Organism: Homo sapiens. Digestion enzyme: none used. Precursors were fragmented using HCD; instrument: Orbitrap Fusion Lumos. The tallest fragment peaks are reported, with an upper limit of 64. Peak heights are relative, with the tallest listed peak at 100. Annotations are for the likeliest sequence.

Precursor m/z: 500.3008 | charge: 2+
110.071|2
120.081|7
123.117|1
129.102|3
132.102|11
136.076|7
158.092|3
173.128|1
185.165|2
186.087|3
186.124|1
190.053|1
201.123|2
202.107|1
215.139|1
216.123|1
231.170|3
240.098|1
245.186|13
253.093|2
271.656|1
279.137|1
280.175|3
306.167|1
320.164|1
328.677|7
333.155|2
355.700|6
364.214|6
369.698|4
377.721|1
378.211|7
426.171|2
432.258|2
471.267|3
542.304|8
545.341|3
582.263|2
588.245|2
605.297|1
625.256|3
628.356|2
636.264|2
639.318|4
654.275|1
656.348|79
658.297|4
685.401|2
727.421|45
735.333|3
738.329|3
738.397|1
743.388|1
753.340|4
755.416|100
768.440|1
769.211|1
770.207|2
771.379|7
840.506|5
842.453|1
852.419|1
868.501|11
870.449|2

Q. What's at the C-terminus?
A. Leucine or isoleucine (L/I).

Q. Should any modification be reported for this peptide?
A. No.

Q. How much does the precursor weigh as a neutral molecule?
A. 998.587 Da; that is (m/z − 1.00728) times 2.

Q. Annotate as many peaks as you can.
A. 755.416 (b7), 656.348 (b6), 727.421 (a7), 245.186 (y2), 868.501 (b8), 132.102 (y1), 542.304 (b5), 378.211 (b7(2+)), 328.677 (b6(2+)), 840.506 (a8), 639.318 (b6-NH3), 369.698 (b7-NH3(2+)), 186.087 (AN internal), 158.092 (AN-CO internal), 471.267 (b4), 201.123 (SL internal), 628.356 (a6), 271.656 (b5(2+)), 320.164 (b6-NH3(2+)), 173.128 (SL-CO internal)

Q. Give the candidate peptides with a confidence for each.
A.
1. NRSLANVIL, probability 99%